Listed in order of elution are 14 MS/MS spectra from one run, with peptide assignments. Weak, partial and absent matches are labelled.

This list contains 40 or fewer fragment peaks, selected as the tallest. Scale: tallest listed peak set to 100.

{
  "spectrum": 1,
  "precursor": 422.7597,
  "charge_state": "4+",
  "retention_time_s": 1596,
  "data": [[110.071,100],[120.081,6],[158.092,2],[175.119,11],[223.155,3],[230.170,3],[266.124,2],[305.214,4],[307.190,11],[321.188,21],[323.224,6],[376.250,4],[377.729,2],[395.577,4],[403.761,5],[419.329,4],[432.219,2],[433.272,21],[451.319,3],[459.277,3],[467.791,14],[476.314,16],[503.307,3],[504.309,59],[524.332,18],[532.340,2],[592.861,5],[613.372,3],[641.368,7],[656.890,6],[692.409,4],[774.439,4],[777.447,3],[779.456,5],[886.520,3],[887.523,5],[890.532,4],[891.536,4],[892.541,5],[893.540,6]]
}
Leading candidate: no confident match

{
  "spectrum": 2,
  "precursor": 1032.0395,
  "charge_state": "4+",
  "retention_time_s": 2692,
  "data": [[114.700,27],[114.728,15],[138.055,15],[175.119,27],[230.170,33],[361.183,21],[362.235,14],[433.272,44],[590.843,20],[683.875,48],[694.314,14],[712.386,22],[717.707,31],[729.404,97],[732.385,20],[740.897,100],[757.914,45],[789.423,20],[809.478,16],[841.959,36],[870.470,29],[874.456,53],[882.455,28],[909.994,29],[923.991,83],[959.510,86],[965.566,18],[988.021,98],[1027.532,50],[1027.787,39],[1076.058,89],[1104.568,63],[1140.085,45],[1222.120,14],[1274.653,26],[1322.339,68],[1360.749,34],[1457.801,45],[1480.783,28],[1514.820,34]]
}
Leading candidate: (tmtpro)-GAP(ox)GEK(tmtpro)GEGGP(ox)P(ox)GVAGPP(ox)GGSGPAGPP(ox)GP(ox)QGVK(tmtpro)GER
Est. probability: 0.35
Explained peaks:
m/z 175.12: y1
m/z 361.18: y3
m/z 362.24: b1
m/z 433.27: b2
m/z 717.71: y20^3
m/z 729.40: y11^2
m/z 732.39: b5
m/z 757.91: y12^2
m/z 789.42: b11^2
m/z 841.96: y14^2
m/z 870.47: y15^2
m/z 874.46: b13^2
m/z 923.99: b14^2
m/z 959.51: b15^2
m/z 988.02: b16^2
m/z 1027.53: y19^2
m/z 1027.79: precursor-NH3^4
m/z 1076.06: y20^2
m/z 1104.57: y21^2
m/z 1140.09: y22^2
m/z 1222.12: b22^2
m/z 1274.65: y25^2
m/z 1360.75: y10
m/z 1457.80: y11
m/z 1514.82: y12

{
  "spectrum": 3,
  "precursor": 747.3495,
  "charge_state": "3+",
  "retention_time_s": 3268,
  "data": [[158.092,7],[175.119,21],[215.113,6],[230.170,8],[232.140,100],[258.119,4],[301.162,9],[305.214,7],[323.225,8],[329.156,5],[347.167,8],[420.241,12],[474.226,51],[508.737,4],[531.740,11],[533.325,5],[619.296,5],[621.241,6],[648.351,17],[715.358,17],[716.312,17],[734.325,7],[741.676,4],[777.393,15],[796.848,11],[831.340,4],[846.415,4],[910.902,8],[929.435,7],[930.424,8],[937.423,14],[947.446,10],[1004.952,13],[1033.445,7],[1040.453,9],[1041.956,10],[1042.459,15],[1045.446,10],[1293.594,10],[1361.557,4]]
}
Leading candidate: (tmtpro)-DIDEC(cam)LQN(deam)GRIC(cam)NN(deam)GR
Est. probability: 0.99
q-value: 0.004; Species: Homo sapiens
Explained peaks:
m/z 158.09: y1-NH3
m/z 175.12: y1
m/z 215.11: y2-NH3
m/z 232.14: y2
m/z 305.21: tag ion
m/z 329.16: y3-H2O
m/z 347.17: y3
m/z 420.24: b1
m/z 474.23: y8^2
m/z 531.74: y9^2
m/z 533.33: b2
m/z 621.24: y5
m/z 648.35: b3
m/z 734.33: y6
m/z 741.68: precursor-NH3^3
m/z 777.39: b4
m/z 796.85: y13^2
m/z 910.90: y15^2
m/z 930.42: y8-NH3
m/z 937.42: b5
m/z 947.45: y8
m/z 1004.95: b14^2
m/z 1045.45: y9-NH3
m/z 1293.59: b8

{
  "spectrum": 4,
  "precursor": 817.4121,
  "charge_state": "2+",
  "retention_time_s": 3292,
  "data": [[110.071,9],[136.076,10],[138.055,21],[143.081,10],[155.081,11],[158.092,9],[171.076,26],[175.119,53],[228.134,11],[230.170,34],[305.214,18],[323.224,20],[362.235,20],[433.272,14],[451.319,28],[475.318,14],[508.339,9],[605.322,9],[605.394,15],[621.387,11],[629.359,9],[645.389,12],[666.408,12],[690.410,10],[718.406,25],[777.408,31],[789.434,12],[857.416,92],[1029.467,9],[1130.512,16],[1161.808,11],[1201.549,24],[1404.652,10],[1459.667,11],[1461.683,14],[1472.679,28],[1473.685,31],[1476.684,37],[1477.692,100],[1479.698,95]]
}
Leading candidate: (tmtpro)-QATGDYM(diox)GVSLR
Est. probability: 0.35
Explained peaks:
m/z 136.08: imm Y
m/z 158.09: y1-NH3
m/z 175.12: y1
m/z 305.21: tag ion
m/z 433.27: b1
m/z 777.41: b5
m/z 857.42: y7
m/z 1029.47: y9
m/z 1130.51: y10
m/z 1201.55: y11

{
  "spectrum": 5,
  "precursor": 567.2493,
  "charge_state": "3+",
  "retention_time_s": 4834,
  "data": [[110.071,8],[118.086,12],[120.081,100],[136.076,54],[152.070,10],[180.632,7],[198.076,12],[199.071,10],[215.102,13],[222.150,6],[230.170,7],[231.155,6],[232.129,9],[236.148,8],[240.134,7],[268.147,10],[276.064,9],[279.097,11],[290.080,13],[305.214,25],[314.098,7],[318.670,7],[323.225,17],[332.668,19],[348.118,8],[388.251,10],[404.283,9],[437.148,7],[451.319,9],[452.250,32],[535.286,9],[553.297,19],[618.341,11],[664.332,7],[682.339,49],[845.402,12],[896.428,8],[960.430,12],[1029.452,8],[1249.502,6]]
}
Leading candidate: (tmtpro)-M(ox)TEYDC(cam)EFANV picked at isotope +1
Est. probability: 0.99
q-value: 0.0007; Species: Homo sapiens
Explained peaks:
m/z 118.09: y1
m/z 120.08: imm F
m/z 136.08: imm Y
m/z 215.10: y2-NH3
m/z 232.13: y2
m/z 276.06: internal-DC(cam)
m/z 279.10: internal-YD
m/z 290.08: internal-C(cam)E
m/z 305.21: tag ion
m/z 437.15: internal-C(cam)EF
m/z 452.25: b1
m/z 535.29: b2-H2O
m/z 553.30: b2
m/z 618.34: b3-CH4SO
m/z 664.33: b3-H2O
m/z 682.34: b3
m/z 845.40: b4
m/z 896.43: b5-CH4SO
m/z 960.43: b5
m/z 1249.50: b7

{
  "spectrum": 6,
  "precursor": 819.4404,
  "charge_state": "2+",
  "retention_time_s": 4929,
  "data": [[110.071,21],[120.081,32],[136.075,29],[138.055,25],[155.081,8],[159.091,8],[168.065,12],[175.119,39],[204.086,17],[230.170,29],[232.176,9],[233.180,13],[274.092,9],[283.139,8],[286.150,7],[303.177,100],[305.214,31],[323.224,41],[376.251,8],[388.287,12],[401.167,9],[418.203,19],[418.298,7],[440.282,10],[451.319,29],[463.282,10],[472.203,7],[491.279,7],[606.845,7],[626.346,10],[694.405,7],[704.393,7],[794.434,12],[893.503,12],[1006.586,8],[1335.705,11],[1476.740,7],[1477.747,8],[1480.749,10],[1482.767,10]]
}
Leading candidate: (tmtpro)-GEVGFVLVDN(deam)QR
Est. probability: 0.99
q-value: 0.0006; Species: Homo sapiens
Explained peaks:
m/z 120.08: imm F
m/z 175.12: y1
m/z 286.15: y2-NH3
m/z 303.18: y2
m/z 305.21: tag ion
m/z 418.20: y3
m/z 463.28: a2
m/z 491.28: b2
m/z 794.43: b5
m/z 893.50: b6
m/z 1006.59: b7
m/z 1335.71: b10

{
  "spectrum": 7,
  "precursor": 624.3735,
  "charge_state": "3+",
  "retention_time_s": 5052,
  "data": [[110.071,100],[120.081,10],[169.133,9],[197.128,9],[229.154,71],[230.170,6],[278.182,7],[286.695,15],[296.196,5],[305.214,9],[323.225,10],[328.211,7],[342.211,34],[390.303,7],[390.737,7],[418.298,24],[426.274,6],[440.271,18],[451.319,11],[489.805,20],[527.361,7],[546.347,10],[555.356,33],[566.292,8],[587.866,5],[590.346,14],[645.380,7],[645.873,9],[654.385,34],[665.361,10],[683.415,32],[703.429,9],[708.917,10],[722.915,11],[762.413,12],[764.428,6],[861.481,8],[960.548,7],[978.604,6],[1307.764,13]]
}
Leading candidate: (tmtpro)-LHQPVVLTDHVVPL
Est. probability: 0.99
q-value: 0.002; Species: Homo sapiens
Explained peaks:
m/z 110.07: imm H
m/z 169.13: internal-PV-CO
m/z 197.13: internal-PV
m/z 229.15: y2
m/z 278.18: b2^2
m/z 296.20: internal-PVV
m/z 305.21: tag ion
m/z 342.21: b3^2
m/z 390.30: a1
m/z 390.74: b4^2
m/z 418.30: b1
m/z 440.27: b5^2
m/z 489.81: b6^2
m/z 527.36: a2
m/z 546.35: b7^2
m/z 555.36: b2
m/z 587.87: b8-H2O^2
m/z 645.38: b9-H2O^2
m/z 645.87: b9-NH3^2
m/z 654.39: b9^2
m/z 683.42: b3
m/z 722.92: b10^2
m/z 762.41: y7-H2O
m/z 978.60: b6
m/z 1307.76: b9

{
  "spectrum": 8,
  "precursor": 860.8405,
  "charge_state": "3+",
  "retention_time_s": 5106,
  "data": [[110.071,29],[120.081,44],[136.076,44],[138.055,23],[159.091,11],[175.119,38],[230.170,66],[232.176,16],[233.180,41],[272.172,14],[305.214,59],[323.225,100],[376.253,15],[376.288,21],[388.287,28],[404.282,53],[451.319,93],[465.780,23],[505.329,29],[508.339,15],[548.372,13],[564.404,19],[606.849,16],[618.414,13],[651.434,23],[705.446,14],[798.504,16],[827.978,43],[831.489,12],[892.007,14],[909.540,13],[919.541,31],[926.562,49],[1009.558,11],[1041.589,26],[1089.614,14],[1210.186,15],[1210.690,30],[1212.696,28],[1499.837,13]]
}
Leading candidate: (tmtpro)-VTISVDTSK(tmtpro)N(deam)QFSLK(tmtpro)
Est. probability: 0.99
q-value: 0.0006
Explained peaks:
m/z 120.08: imm F
m/z 305.21: tag ion
m/z 376.29: a1
m/z 404.28: b1
m/z 451.32: y1
m/z 505.33: b2
m/z 564.40: y2
m/z 618.41: b3
m/z 651.43: y3
m/z 705.45: b4
m/z 798.50: y4
m/z 827.98: b10^2
m/z 831.49: y9^2
m/z 892.01: b11^2
m/z 909.54: y5-NH3
m/z 919.54: b6
m/z 926.56: y5
m/z 1041.59: y6
m/z 1089.61: b8-H2O

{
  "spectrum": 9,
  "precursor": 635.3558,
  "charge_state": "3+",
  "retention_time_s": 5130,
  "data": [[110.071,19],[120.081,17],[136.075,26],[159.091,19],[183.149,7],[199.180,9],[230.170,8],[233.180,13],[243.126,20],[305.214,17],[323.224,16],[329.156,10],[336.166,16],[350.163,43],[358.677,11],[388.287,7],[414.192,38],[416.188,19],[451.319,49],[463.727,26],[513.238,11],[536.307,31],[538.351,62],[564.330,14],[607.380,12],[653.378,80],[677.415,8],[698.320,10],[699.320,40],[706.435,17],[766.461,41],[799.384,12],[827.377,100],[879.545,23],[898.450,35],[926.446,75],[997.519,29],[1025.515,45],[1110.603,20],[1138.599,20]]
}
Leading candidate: RGDSPWQVVLLDSK(tmtpro)
Est. probability: 0.99
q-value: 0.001; Species: Homo sapiens
Explained peaks:
m/z 159.09: imm W
m/z 305.21: tag ion
m/z 329.16: b3
m/z 350.16: b6^2
m/z 414.19: b7^2
m/z 416.19: b4
m/z 451.32: y1
m/z 463.73: b8^2
m/z 513.24: b5
m/z 538.35: y2
m/z 653.38: y3
m/z 699.32: b6
m/z 766.46: y4
m/z 799.38: a7
m/z 827.38: b7
m/z 879.55: y5
m/z 898.45: a8
m/z 926.45: b8
m/z 997.52: a9
m/z 1025.52: b9
m/z 1110.60: a10
m/z 1138.60: b10

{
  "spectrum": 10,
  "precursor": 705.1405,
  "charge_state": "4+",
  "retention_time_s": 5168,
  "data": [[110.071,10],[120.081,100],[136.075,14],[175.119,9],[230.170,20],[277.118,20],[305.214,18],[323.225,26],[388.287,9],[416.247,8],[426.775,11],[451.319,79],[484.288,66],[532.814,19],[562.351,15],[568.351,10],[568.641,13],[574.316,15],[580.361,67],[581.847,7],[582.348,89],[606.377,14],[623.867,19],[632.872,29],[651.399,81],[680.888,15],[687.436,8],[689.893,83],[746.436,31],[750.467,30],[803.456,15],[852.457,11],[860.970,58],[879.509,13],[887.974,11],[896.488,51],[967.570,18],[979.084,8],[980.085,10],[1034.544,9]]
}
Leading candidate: (tmtpro)-K(tmtpro)DDPVTNLNN(deam)AFEVAEK(tmtpro)
Est. probability: 0.95
Close rivals: (tmtpro)-K(tmtpro)DDPVTNLN(deam)NAFEVAEK(tmtpro), 0.05
Positional isomers that this scan does not fully resolve.
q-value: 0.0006; Species: Homo sapiens
Explained peaks (first sequence):
m/z 120.08: imm F
m/z 277.12: internal-FE
m/z 305.21: tag ion
m/z 426.78: b2^2
m/z 451.32: y1
m/z 484.29: b3^2
m/z 532.81: b4^2
m/z 562.35: y2-H2O
m/z 580.36: y2
m/z 582.35: b5^2
m/z 623.87: b6-H2O^2
m/z 632.87: b6^2
m/z 651.40: y3
m/z 680.89: b7-H2O^2
m/z 689.89: b7^2
m/z 746.44: b8^2
m/z 750.47: y4
m/z 803.46: b9^2
m/z 852.46: b10-NH3^2
m/z 860.97: b10^2
m/z 879.51: y5
m/z 887.97: b11-NH3^2
m/z 896.49: b11^2
m/z 967.57: b3
m/z 1034.54: b13^2

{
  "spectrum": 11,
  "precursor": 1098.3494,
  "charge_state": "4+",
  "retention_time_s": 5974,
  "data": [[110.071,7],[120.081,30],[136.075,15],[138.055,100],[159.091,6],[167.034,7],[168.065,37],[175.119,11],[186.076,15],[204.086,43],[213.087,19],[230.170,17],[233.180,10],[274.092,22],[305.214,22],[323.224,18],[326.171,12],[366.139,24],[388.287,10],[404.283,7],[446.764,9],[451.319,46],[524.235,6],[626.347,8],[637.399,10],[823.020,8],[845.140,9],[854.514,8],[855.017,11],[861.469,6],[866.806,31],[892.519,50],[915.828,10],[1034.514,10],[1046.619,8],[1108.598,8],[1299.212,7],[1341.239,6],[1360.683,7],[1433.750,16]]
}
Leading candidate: (tmtpro)-K(tmtpro)K(tmtpro)EVYM(ox)PSSIFQDDFVIPDISEPGTWK(tmtpro) picked at isotope +1
Est. probability: 0.85
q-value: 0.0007
Explained peaks:
m/z 120.08: imm F
m/z 136.08: imm Y
m/z 159.09: imm W
m/z 305.21: tag ion
m/z 326.17: internal-IPD
m/z 446.76: y5^2
m/z 451.32: y1
m/z 637.40: y2
m/z 854.51: b6^2
m/z 855.02: b6^2 isotope
m/z 892.52: y5
m/z 1046.62: b10^2
m/z 1108.60: y7
m/z 1299.21: b14^2
m/z 1433.75: y10

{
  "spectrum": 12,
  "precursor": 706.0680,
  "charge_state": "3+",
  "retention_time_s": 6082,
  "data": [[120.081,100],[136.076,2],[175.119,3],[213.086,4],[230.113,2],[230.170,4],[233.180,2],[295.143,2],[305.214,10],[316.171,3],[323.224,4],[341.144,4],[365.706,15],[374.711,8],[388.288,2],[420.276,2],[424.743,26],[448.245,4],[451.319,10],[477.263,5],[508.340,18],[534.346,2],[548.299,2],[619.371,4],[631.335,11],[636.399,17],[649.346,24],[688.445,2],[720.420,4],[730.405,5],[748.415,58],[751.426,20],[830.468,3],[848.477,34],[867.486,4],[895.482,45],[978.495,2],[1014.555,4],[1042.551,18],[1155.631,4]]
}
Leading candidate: (tmtpro)-GDATVFFILPN(deam)QGK(tmtpro)
Est. probability: 0.99
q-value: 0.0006; Species: Homo sapiens
Explained peaks:
m/z 120.08: imm F
m/z 213.09: internal-PN(deam)
m/z 295.14: internal-FF
m/z 305.21: tag ion
m/z 341.14: internal-PN(deam)Q
m/z 424.74: y5^2
m/z 451.32: y1
m/z 477.26: b2
m/z 508.34: y2
m/z 548.30: b3
m/z 619.37: y3-NH3
m/z 631.34: b4-H2O
m/z 636.40: y3
m/z 649.35: b4
m/z 720.42: a5
m/z 730.41: b5-H2O
m/z 748.42: b5
m/z 751.43: y4
m/z 848.48: y5
m/z 867.49: a6
m/z 895.48: b6
m/z 1014.56: a7
m/z 1042.55: b7
m/z 1155.63: b8

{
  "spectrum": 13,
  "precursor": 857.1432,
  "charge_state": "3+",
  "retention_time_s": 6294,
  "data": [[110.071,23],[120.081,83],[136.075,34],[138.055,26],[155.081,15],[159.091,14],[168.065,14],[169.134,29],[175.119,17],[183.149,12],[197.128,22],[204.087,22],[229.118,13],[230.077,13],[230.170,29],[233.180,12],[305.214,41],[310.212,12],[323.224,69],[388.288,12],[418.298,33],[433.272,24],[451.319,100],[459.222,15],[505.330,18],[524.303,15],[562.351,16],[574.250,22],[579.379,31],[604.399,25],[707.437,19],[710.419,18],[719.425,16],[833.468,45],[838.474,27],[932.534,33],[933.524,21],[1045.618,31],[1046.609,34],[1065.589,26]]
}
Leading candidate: (tmtpro)-ISVN(deam)NVLPVFDN(deam)LMQQK(tmtpro)
Est. probability: 0.85
Close rivals: (tmtpro)-ISVN(deam)NVLPVFDNLMQQK(tmtpro) picked at isotope +1, 0.05
The 1 Da shift has two readings: isotope or deamidation.
Species: Homo sapiens
Explained peaks (first sequence):
m/z 120.08: imm F
m/z 169.13: internal-PV-CO
m/z 197.13: internal-PV
m/z 229.12: internal-N(deam)L
m/z 230.08: internal-N(deam)N
m/z 305.21: tag ion
m/z 310.21: internal-VLP
m/z 418.30: b1
m/z 451.32: y1
m/z 459.22: internal-PVFD
m/z 505.33: b2
m/z 562.35: y2-NH3
m/z 574.25: internal-PVFDN(deam)
m/z 579.38: y2
m/z 604.40: b3
m/z 707.44: y3
m/z 719.43: b4
m/z 833.47: b5
m/z 838.47: y4
m/z 932.53: b6
m/z 1045.62: b7

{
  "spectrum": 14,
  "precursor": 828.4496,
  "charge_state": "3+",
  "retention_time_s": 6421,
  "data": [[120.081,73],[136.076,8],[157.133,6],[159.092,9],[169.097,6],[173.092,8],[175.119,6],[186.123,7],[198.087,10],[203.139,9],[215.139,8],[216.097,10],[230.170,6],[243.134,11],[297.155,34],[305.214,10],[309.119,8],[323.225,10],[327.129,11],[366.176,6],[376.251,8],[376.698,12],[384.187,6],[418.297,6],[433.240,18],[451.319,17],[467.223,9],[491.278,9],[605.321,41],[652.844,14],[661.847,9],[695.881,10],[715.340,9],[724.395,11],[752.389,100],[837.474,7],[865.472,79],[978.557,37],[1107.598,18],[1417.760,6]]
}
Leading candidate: (tmtpro)-ADNFLLENTLPAQSTFTLAI
Est. probability: 0.90
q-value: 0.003; Species: Homo sapiens
Explained peaks:
m/z 120.08: imm F
m/z 169.10: internal-PA
m/z 198.09: internal-NT-H2O
m/z 203.14: y2
m/z 215.14: internal-TL
m/z 216.10: internal-NT
m/z 243.13: internal-LE
m/z 297.16: internal-PAQ
m/z 305.21: tag ion
m/z 376.25: b1
m/z 384.19: internal-PAQS
m/z 491.28: b2
m/z 605.32: b3
m/z 724.40: a4
m/z 752.39: b4
m/z 837.47: a5
m/z 865.47: b5
m/z 978.56: b6
m/z 1107.60: b7
m/z 1417.76: b10-H2O

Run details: Source species: Homo sapiens. Proteins were subjected to digestion with trypsin. Fragmentation: HCD; instrument: Orbitrap Exploris 480.